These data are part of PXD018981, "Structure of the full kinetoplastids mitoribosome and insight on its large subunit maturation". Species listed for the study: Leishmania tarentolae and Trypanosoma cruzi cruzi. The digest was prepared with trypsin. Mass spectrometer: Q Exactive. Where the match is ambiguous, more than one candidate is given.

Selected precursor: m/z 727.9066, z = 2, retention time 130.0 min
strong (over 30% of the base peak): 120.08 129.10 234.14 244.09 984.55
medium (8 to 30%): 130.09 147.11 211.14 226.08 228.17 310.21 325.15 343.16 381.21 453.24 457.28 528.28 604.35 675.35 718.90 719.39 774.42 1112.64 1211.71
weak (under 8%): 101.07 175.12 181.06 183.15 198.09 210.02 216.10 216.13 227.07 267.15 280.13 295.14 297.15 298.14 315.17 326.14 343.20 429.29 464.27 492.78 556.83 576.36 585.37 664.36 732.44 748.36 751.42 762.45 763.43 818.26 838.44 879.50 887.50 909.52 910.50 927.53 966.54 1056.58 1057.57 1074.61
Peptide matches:
- QDVKPLVFFFSK, probability 99%
Theoretical neutral mass: 1453.7969 Da; Source protein: Transketolase-like pyrimidine-binding domain-containing protein (ECC02_003655, A0A7J6YAD1); Neutral mass: 1453.799 Da
Peak assignments: 147.11 -> y1, 234.14 -> y2, 381.21 -> y3, 528.28 -> y4, 675.35 -> y5, 774.42 -> y6, 887.50 -> y7, 984.55 -> y8, 492.78 -> y8^2+, 1112.64 -> y9, 556.83 -> y9^2+, 1211.71 -> y10, 244.09 -> b2, 343.16 -> b3, 927.53 -> b8, 464.27 -> b8^2+, 129.10 -> y1-H2O, 130.09 -> y1-NH3, 216.13 -> y2-H2O, 966.54 -> y8-H2O, 226.08 -> b2-H2O, 227.07 -> b2-NH3, 325.15 -> b3-H2O, 326.14 -> b3-NH3, 453.24 -> b4-H2O, 664.36 -> b6-NH3, 762.45 -> b7-H2O, 763.43 -> b7-NH3, 909.52 -> b8-H2O, 910.50 -> b8-NH3, 1057.57 -> b9-NH3, 101.07 -> a1, 216.10 -> a2, 315.17 -> a3, 718.90 -> parent-H2O^2+, 719.39 -> parent-NH3^2+, 183.15 -> internal PL-CO, 211.14 -> internal PL, 228.17 -> internal VK, 267.15 -> internal FF-CO, 295.14 -> internal FF, 310.21 -> internal PLV, 343.20 -> internal DVK, 457.28 -> internal PLVF, 604.35 -> internal PLVFF, 120.08 -> immonium F